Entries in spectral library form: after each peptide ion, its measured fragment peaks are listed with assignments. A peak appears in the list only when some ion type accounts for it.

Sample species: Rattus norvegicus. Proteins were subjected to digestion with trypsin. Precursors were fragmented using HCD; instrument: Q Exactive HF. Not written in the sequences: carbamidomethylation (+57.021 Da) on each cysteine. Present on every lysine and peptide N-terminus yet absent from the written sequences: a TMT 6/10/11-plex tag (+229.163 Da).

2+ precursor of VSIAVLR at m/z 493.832
112.088	8	R-NH3 immonium
158.093	15	y1-NH3
175.119	100	y1
230.171	61	whole tag
271.177	21	y2-NH3
288.203	7	y2
301.243	15	a1
329.240	19	b1
370.250	4	y3-NH3
371.231	3	SIAV internal
387.270	2	y3
416.271	8	b2
458.308	5	y4
484.827	5	precursor-H2O^2+
529.356	16	b3
571.393	4	y5
600.393	58	b4
658.427	28	y6
671.469	5	a5
699.462	58	b5
812.542	15	b6
How sure: 0.99

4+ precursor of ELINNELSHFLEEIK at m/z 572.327
102.056	23	E immonium
110.072	23	H immonium
120.081	17	F immonium
215.139	4	EL-CO internal
225.099	5	SH internal
229.094	4	NN internal
230.171	16	whole tag
243.135	3	EL internal
244.095	4	NE internal
245.185	4	y2^2+
285.134	4	HF internal
338.185	6	LSH internal
359.211	12	b1
372.166	4	SHF internal
376.276	100	y1
444.301	3	a2
472.299	41	b2
485.253	3	LSHF internal
489.362	29	y2
585.382	26	b3
600.402	4	y3-H2O
618.410	16	y3
631.338	5	b9-H2O^2+
631.836	7	b9-NH3^2+
640.346	5	b9^2+
672.891	5	y9^2+
699.427	15	b4
713.885	10	b10^2+
737.417	2	y10^2+
747.445	11	y4
761.918	4	b11-NH3^2+
770.425	3	b11^2+
770.924	3	b11^2+ 13C
794.437	4	y11^2+
813.465	6	b5
826.440	7	b12-NH3^2+
834.942	7	b12^2+
860.531	10	y5
925.484	3	b6-NH3
942.512	5	b6
1007.601	7	y6
1124.607	3	b8-H2O
How sure: 0.99

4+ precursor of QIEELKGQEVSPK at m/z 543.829
101.071	3	Q immonium
102.056	11	E immonium
230.171	39	whole tag
237.169	29	y2^2+
280.684	5	y3^2+
315.130	3	GQE internal
358.228	6	b1
376.276	52	y1
471.313	11	b2
473.330	100	y2
560.361	30	y3
591.372	6	b6-H2O^2+
600.372	46	b6^2+
628.886	10	b7^2+
659.434	6	y4
672.391	4	KGQE internal
692.914	18	b8^2+
729.399	15	b4
757.438	42	b9^2+
806.965	6	b10^2+
850.484	4	b11^2+
How sure: 0.99

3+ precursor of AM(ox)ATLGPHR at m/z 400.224
110.072	76	H immonium
112.088	19	R-NH3 immonium
158.093	31	y1-NH3
175.119	100	y1
205.118	11	y3^2+
230.171	39	whole tag
233.628	10	y4^2+
295.147	6	y2-NH3
301.208	18	b1
312.177	58	y2
409.230	26	y3
448.245	28	b2
466.252	62	y4
491.280	7	a3
519.279	19	b3
579.336	28	y5
620.330	20	b4
680.378	7	y6
How sure: 0.99